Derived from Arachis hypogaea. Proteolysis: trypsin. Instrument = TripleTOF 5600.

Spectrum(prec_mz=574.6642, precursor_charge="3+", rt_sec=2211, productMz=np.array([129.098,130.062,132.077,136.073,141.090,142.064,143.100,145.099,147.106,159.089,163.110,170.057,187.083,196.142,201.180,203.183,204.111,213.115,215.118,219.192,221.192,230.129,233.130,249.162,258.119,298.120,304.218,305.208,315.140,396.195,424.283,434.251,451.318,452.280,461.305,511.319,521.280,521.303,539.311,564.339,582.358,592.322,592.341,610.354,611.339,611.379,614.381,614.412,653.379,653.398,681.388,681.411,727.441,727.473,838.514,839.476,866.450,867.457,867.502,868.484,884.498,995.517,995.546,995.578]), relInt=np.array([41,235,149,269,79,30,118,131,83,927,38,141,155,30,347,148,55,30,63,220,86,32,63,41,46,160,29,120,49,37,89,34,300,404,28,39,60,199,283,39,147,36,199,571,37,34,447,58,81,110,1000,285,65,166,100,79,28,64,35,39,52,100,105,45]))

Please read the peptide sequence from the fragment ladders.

Since the precursor at m/z 574.6642 has charge 3+, its neutral mass is 1720.971 Da.

The y-ion series, read from the C-terminus, with a start of 19.018 (water plus a proton):
y1 451.318: +432.300 = K(+304.21)
y2 614.381: +163.063 = Y
y3 727.473: +113.092 = L/I
Spacing between the final y ion and MH+: 994.51 = a gap that this step does not resolve

b ladder, read from the N-terminal end, beginning with a proton (1.007):
b1 452.280: +451.273 = F with the terminal +304.21
b2 539.311: +87.031 = S
b3 610.354: +71.043 = A
b4 681.388: +71.034 = A
b5 867.457: +186.069 = W
b6 995.517: +128.060 = Q
Final b -> MH+ less water: 708.45 = a gap that this step does not resolve

The spectrum matches [iTRAQ8plex]-FSAAWQLYK[iTRAQ8plex], whose calculated mass is 1720.976 Da. These steps cannot tell L from I.

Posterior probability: 99%
Explained peaks: 136.073 = imm. Y, 159.089 = imm. W, 424.283 = a(1), 451.318 = y(1), 452.280 = b(1), 511.319 = a(2), 521.303 = y(5)(2+), 539.311 = b(2), 582.358 = a(3), 592.341 = y(7)(2+), 610.354 = b(3), 614.381 = y(2), 681.388 = b(4), 727.473 = y(3), 839.476 = a(5), 867.457 = b(5), 995.517 = b(6)